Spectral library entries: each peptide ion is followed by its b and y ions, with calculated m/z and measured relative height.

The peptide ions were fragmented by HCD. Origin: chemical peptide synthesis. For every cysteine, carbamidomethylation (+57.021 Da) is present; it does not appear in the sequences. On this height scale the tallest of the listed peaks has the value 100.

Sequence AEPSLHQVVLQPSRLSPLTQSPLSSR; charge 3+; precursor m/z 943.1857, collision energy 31
175.1190 (rel. int. 10) [y1] 201.0870 (rel. int. 5) [b2] 280.1635 (rel. int. 5) [y5^2+] 385.1718 (rel. int. 5) [b4] 498.2558 (rel. int. 5) [b5] 635.3148 (rel. int. 14) [b6] 763.3734 (rel. int. 19) [b7] 813.4521 (rel. int. 52) [y15^2+]
862.4418 (rel. int. 5) [b8] 875.4581 (rel. int. 5) [y8] 877.4814 (rel. int. 52) [y16^2+] 934.0234 (rel. int. 33) [y17^2+] 961.5101 (rel. int. 10) [b9] 983.5576 (rel. int. 76) [y18^2+] 1033.0918 (rel. int. 76) [y19^2+] 1085.5950 (rel. int. 14) [y10]
1097.1211 (rel. int. 100) [y20^2+] 1165.6506 (rel. int. 57) [y21^2+] 1314.2350 (rel. int. 19) [y24^2+]

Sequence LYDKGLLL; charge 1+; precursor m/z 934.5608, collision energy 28
277.1547 (rel. int. 7) [b2] 392.1816 (rel. int. 16) [b3] 520.2766 (rel. int. 12) [b4] 543.3865 (rel. int. 15) [y5] 577.2980 (rel. int. 34) [b5] 658.4134 (rel. int. 18) [y6] 690.3821 (rel. int. 100) [b6] 803.4662 (rel. int. 97) [b7]

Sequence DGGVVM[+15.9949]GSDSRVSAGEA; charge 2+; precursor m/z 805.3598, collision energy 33
173.0557 (rel. int. 8) [b2] 219.0975 (rel. int. 3) [y2] 230.0771 (rel. int. 92) [b3] 276.1190 (rel. int. 5) [y3] 329.1456 (rel. int. 88) [b4] 347.1561 (rel. int. 2) [y4] 428.2140 (rel. int. 17) [b5] 434.1881 (rel. int. 3) [y5]
575.2494 (rel. int. 6) [b6] 591.7564 (rel. int. 4) [y12^2+] 632.2853 (rel. int. 3) [b13^2+] 641.2906 (rel. int. 5) [y13^2+] 689.3577 (rel. int. 5) [y7] 776.3897 (rel. int. 39) [y8] 891.4166 (rel. int. 15) [y9] 978.4487 (rel. int. 16) [y10]
1035.4701 (rel. int. 100) [y11] 1077.4629 (rel. int. 5) [b11] 1176.5314 (rel. int. 4) [b12] 1182.5055 (rel. int. 57) [y12] 1263.5634 (rel. int. 6) [b13] 1281.5740 (rel. int. 27) [y13] 1334.6005 (rel. int. 3) [b14] 1391.6219 (rel. int. 2) [b15]

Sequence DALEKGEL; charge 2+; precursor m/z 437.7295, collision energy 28
132.1019 (rel. int. 31) [y1] 187.0713 (rel. int. 73) [b2] 300.1554 (rel. int. 13) [b3] 344.6974 (rel. int. 31) [y6^2+] 380.2160 (rel. int. 3) [y7^2+] 429.1980 (rel. int. 4) [b4] 446.2609 (rel. int. 46) [y4] 557.2930 (rel. int. 53) [b5]
575.3035 (rel. int. 96) [y5] 614.3144 (rel. int. 4) [b6] 688.3876 (rel. int. 100) [y6] 743.3570 (rel. int. 23) [b7] 759.4247 (rel. int. 1) [y7]

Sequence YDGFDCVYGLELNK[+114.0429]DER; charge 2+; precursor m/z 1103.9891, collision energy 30
175.1190 (rel. int. 10) [y1] 279.0975 (rel. int. 15) [b2] 304.1616 (rel. int. 36) [y2] 336.1190 (rel. int. 20) [b3] 419.1885 (rel. int. 11) [y3] 483.1874 (rel. int. 4) [b4] 598.2144 (rel. int. 19) [b5] 661.3264 (rel. int. 11) [y4]
675.8361 (rel. int. 1) [y10^2+] 775.3693 (rel. int. 25) [y5] 805.3856 (rel. int. 1) [y12^2+] 857.3134 (rel. int. 10) [b7] 862.8990 (rel. int. 2) [y13^2+] 888.4534 (rel. int. 34) [y6] 964.9440 (rel. int. 2) [y15^2+] 1017.4960 (rel. int. 52) [y7]
1020.3768 (rel. int. 2) [b8] 1077.3982 (rel. int. 2) [b9] 1130.5801 (rel. int. 20) [y8] 1187.6014 (rel. int. 100) [y9] 1190.4823 (rel. int. 1) [b10] 1350.6648 (rel. int. 95) [y10] 1449.7333 (rel. int. 17) [y11] 1609.7639 (rel. int. 10) [y12]
1724.7908 (rel. int. 7) [y13]

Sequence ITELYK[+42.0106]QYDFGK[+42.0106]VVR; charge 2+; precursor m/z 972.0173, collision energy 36
175.1190 (rel. int. 35) [y1] 215.1390 (rel. int. 28) [b2] 274.1874 (rel. int. 15) [y2] 344.1816 (rel. int. 56) [b3] 373.2558 (rel. int. 16) [y3] 457.2657 (rel. int. 8) [b4] 543.3613 (rel. int. 6) [y4] 600.3828 (rel. int. 25) [y5]
620.3290 (rel. int. 2) [b5] 747.4512 (rel. int. 100) [y6] 862.4781 (rel. int. 39) [y7] 1025.5415 (rel. int. 50) [y8] 1153.6000 (rel. int. 53) [y9] 1323.7056 (rel. int. 42) [y10] 1486.7689 (rel. int. 24) [y11] 1599.8529 (rel. int. 4) [y12]
1728.8955 (rel. int. 1) [y13]

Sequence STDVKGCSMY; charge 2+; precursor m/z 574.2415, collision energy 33
182.0812 (rel. int. 100) [y1] 189.0870 (rel. int. 32) [b2] 304.1139 (rel. int. 33) [b3] 313.1216 (rel. int. 14) [y2] 374.6683 (rel. int. 3) [b7^2+] 403.1823 (rel. int. 15) [b4] 418.1844 (rel. int. 1) [b8^2+] 531.2773 (rel. int. 3) [b5]
588.2988 (rel. int. 4) [b6] 745.3008 (rel. int. 18) [y6] 748.3294 (rel. int. 10) [b7] 835.3615 (rel. int. 30) [b8] 844.3692 (rel. int. 8) [y7] 959.3961 (rel. int. 19) [y8] 966.4019 (rel. int. 7) [b9]

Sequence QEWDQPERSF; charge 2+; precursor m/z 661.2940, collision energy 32
166.0863 (rel. int. 15) [y1] 253.1183 (rel. int. 3) [y2] 258.1085 (rel. int. 17) [b2] 409.2194 (rel. int. 11) [y3] 444.1878 (rel. int. 3) [b3] 538.2620 (rel. int. 4) [y4] 559.2147 (rel. int. 2) [b4] 578.7545 (rel. int. 7) [b9^2+]
635.3148 (rel. int. 100) [y5] 763.3734 (rel. int. 40) [y6] 878.4003 (rel. int. 28) [y7] 1064.4796 (rel. int. 37) [y8] 1193.5222 (rel. int. 4) [y9]

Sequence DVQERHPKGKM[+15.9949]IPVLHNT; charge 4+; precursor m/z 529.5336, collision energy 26
234.1084 (rel. int. 4) [y2] 340.6899 (rel. int. 35) [y6^2+] 371.1674 (rel. int. 4) [y3] 441.5593 (rel. int. 13) [b11^3+] 450.9236 (rel. int. 13) [y12^3+] 479.2540 (rel. int. 100) [b12^3+] 484.2514 (rel. int. 9) [y4] 511.6049 (rel. int. 9) [b13^3+]
544.6277 (rel. int. 13) [b14^3+] 548.6436 (rel. int. 4) [y14^3+] 583.3198 (rel. int. 4) [y5] 588.3176 (rel. int. 9) [b10^2+] 628.0087 (rel. int. 22) [b16^3+] 661.8353 (rel. int. 9) [b11^2+] 680.3726 (rel. int. 57) [y6] 718.3774 (rel. int. 30) [b12^2+]
765.3638 (rel. int. 9) [b6]

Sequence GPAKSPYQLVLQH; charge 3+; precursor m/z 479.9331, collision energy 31
155.0815 (rel. int. 33) [b2] 156.0768 (rel. int. 100) [y1] 226.1186 (rel. int. 10) [b3] 248.6475 (rel. int. 7) [y4^2+] 269.6528 (rel. int. 24) [b6^2+] 284.1353 (rel. int. 28) [y2] 305.1896 (rel. int. 3) [y5^2+] 351.1845 (rel. int. 14) [b7^2+]
354.2136 (rel. int. 16) [b4] 369.2189 (rel. int. 3) [y6^2+] 397.2194 (rel. int. 77) [y3] 415.2138 (rel. int. 27) [b8^2+] 441.2456 (rel. int. 21) [b5] 471.7558 (rel. int. 6) [b9^2+] 496.2878 (rel. int. 71) [y4] 521.2900 (rel. int. 4) [b10^2+]
538.2984 (rel. int. 20) [b6] 542.7929 (rel. int. 5) [y9^2+] 606.8404 (rel. int. 4) [y10^2+] 609.3719 (rel. int. 61) [y5] 642.3589 (rel. int. 13) [y11^2+] 701.3617 (rel. int. 42) [b7] 737.4304 (rel. int. 10) [y6] 829.4203 (rel. int. 29) [b8]
900.4938 (rel. int. 2) [y7] 942.5043 (rel. int. 9) [b9] 997.5466 (rel. int. 5) [y8] 1084.5786 (rel. int. 5) [y9]

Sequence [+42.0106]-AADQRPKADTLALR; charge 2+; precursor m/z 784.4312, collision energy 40
175.1190 (rel. int. 100) [y1] 185.0921 (rel. int. 21) [b2] 288.2030 (rel. int. 10) [y2] 300.1190 (rel. int. 19) [b3] 359.2401 (rel. int. 9) [y3] 428.1776 (rel. int. 4) [b4] 444.2691 (rel. int. 3) [y8^2+] 472.3242 (rel. int. 10) [y4]
492.7955 (rel. int. 5) [y9^2+] 498.2489 (rel. int. 2) [b9^2+] 570.8460 (rel. int. 5) [y10^2+] 573.3719 (rel. int. 98) [y5] 584.2787 (rel. int. 29) [b5] 634.8753 (rel. int. 77) [y11^2+] 688.3988 (rel. int. 13) [y6] 697.3754 (rel. int. 14) [b13^2+]
759.4359 (rel. int. 25) [y7] 809.4265 (rel. int. 4) [b7] 880.4636 (rel. int. 3) [b8] 887.5309 (rel. int. 9) [y8] 984.5837 (rel. int. 85) [y9] 995.4905 (rel. int. 23) [b9] 1280.6593 (rel. int. 5) [b12] 1393.7434 (rel. int. 4) [b13]

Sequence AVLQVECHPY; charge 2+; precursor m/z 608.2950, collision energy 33
171.1128 (rel. int. 83) [b2] 279.1339 (rel. int. 57) [y2] 284.1969 (rel. int. 27) [b3] 412.2554 (rel. int. 11) [b4] 416.1928 (rel. int. 29) [y3] 511.3239 (rel. int. 6) [b5] 523.2422 (rel. int. 13) [y8^2+] 576.2235 (rel. int. 25) [y4]
705.2661 (rel. int. 45) [y5] 804.3345 (rel. int. 100) [y6] 932.3931 (rel. int. 33) [y7] 1045.4772 (rel. int. 34) [y8]

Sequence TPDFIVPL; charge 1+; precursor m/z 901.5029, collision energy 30
199.1077 (rel. int. 4) [b2] 229.1547 (rel. int. 25) [y2] 314.1347 (rel. int. 23) [b3] 328.2231 (rel. int. 10) [y3] 461.2031 (rel. int. 86) [b4] 574.2871 (rel. int. 100) [b5] 673.3555 (rel. int. 35) [b6]